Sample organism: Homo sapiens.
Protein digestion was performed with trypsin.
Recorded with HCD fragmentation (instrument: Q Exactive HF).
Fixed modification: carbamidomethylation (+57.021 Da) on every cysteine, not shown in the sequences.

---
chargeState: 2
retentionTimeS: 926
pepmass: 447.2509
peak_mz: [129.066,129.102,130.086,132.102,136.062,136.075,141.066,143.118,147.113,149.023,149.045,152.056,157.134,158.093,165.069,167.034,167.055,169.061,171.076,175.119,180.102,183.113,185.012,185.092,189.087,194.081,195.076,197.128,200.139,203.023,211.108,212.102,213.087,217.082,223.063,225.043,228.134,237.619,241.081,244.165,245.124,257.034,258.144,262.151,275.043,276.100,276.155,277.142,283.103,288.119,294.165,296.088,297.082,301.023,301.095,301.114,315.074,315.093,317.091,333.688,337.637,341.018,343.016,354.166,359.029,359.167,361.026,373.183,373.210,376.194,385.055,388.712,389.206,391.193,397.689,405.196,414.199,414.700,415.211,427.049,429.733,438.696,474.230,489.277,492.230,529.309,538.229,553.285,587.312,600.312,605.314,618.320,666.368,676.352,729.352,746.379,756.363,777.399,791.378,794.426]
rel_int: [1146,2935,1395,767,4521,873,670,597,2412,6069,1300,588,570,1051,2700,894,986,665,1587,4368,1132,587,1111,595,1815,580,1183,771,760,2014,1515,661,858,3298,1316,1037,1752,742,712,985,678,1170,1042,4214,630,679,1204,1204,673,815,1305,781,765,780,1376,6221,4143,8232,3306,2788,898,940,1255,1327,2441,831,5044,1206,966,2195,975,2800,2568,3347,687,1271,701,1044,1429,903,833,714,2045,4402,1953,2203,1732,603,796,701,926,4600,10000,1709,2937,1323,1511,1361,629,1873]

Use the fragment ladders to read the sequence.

The precursor at m/z 447.2509, charge 2+, has a neutral mass of 892.487 Da.

Stepping through the y ions from the C-terminus, beginning from water plus a proton (19.018):
y1 132.102: +113.084 = L/I
y3 276.155: +144.053 = a gap (could be G + S, in either order)
y4 373.210: +97.055 = P
y5 529.309: +156.099 = R
y6 666.368: +137.059 = H
y7 794.426: +128.058 = Q
Final y -> MH+: 99.07 = V

Together the steps give VQHRP<144.053>L, with each open stretch written as its mass. Leu and Ile weigh the same, so both are written L.

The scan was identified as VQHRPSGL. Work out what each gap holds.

SG weighs 144.053, for the gap of 144.053.
Total: 892.488 Da calculated, 892.487 Da from the precursor.

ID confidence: 99%
What each peak is:
| m/z | ion |
|---|---|
| 666.368 | y6 |
| 388.712 | y7-H2O^2+ |
| 333.688 | y6^2+ |
| 389.206 | y7-NH3^2+ |
| 529.309 | y5 |
| 794.426 | y7 |
| 228.134 | b2 |
| 211.108 | b2-NH3 |
| 777.399 | y7-NH3 |
| 276.155 | y3 |
| 258.144 | y3-H2O |
| 373.210 | y4 |
| 132.102 | y1 |
| 200.139 | a2 |